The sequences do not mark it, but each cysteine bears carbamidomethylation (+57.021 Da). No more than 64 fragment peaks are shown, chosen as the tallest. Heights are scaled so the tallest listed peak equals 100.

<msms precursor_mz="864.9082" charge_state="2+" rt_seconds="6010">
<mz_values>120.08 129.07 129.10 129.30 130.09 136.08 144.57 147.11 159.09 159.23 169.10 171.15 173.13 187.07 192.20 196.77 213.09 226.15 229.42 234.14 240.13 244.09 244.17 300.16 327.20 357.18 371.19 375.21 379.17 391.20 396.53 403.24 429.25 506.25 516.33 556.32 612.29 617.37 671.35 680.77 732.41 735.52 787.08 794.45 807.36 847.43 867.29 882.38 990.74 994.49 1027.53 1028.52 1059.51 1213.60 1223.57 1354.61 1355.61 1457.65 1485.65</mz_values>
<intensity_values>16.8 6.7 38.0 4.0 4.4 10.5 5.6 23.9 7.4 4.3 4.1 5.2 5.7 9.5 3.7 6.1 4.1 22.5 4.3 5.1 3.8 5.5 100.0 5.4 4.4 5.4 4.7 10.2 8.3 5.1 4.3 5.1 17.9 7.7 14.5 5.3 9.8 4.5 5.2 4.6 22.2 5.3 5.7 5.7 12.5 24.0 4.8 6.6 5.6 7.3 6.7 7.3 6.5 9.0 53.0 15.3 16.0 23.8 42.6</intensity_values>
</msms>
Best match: RVFITDDFNDMMPK, probability 99%
Modifications: none
Precursor mass error: +0.4 ppm
Share of listed intensity explained: 67%
Backbone bonds with an ion: 10 of 13
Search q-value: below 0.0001
Precursor neutral mass: 1727.802 Da
Stretches of unproven order: R1-F3, N9-D10
Peaks accounted for: y2 = 244.17, b10 = 1223.57, b12 = 1485.65, y1-H2O = 129.10, b7 = 847.43, y1 = 147.11, a12 = 1457.65, y2-H2O = 226.15, b6 = 732.41, immonium F = 120.08, b11 M+1 = 1355.61, b11 = 1354.61, b4 = 516.33, y3 = 375.21, b10 2+ = 612.29, y4 = 506.25, b8 = 994.49, y7 = 882.38, b3 = 403.24, b5 = 617.37, y1-NH3 = 130.09

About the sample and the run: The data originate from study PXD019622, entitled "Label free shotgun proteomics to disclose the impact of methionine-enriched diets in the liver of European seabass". The sample comes from Dicentrarchus labrax. Sample details: material: liver; time: 85 days of feeding. The peptides result from digestion with trypsin. The instrument in this experiment was Q Exactive.